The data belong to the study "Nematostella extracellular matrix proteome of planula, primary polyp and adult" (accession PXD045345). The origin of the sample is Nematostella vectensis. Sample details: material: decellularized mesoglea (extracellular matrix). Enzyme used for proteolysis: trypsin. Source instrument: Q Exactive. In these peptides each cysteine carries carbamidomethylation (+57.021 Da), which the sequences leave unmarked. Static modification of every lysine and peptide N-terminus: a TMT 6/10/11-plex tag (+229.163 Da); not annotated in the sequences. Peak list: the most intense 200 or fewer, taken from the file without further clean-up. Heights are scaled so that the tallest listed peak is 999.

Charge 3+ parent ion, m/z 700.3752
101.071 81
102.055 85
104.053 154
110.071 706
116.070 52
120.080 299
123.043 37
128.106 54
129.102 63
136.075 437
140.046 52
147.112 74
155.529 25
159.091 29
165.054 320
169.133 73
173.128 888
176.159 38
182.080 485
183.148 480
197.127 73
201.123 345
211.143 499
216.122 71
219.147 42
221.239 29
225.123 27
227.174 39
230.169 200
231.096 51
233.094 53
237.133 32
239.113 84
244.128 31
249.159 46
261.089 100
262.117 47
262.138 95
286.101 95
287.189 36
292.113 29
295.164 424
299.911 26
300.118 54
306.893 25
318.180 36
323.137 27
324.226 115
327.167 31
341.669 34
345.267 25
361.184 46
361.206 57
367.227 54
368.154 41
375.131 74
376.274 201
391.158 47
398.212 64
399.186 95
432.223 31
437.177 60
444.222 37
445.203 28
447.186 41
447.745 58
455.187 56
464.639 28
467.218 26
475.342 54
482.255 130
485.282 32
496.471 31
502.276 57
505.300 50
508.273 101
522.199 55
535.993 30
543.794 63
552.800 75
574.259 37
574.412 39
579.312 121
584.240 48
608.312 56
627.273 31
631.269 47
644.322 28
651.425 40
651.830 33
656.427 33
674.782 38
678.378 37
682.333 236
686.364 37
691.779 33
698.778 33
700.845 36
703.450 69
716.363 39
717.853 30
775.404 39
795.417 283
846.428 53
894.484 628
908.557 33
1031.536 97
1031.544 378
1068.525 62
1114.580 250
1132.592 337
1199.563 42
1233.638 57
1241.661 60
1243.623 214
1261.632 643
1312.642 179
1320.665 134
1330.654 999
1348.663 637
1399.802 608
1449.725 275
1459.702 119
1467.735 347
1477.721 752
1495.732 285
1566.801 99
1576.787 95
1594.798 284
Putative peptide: HDAEIVHTESFVPILY - probable, 90%
Modifications: only the fixed ones; Elemental formula: C95[13C]4H148N21[15N]O28; Monoisotopic mass: 2098.0938 Da; Precursor mass error: +4.7 ppm; Share of listed intensity explained: 62%; Cleavages seen: 14 of 15; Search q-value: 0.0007; Observed mass: 2098.104 Da
Labelled peaks:
y1 182.080
y2 295.164
y4 505.300
b1 367.227
b2 482.255
b4 682.333
b4++ 341.669
b5 795.417
b5++ 398.212
b6 894.484
b6++ 447.745
b7 1031.544
b8 1132.592
b9 1261.632
b10 1348.663
b11 1495.732
b12 1594.798
b13++ 846.428
b8-H2O 1114.580
b9-H2O 1243.623
b10-H2O 1330.654
b11-H2O 1477.721
b12-H2O 1576.787
a9 1233.638
a10 1320.665
a11 1467.735
a12 1566.801
internal VP-CO 169.133
internal PI-CO 183.148
internal VP 197.127
internal PI 211.143
internal IL 227.174
internal TE 231.096
internal VH 237.133
internal HT 239.113
internal PIL 324.226
internal HTE 368.154
internal HTES 455.187
immonium E 102.055
immonium H 110.071
immonium F 120.080
immonium Y 136.075
tag ion 230.169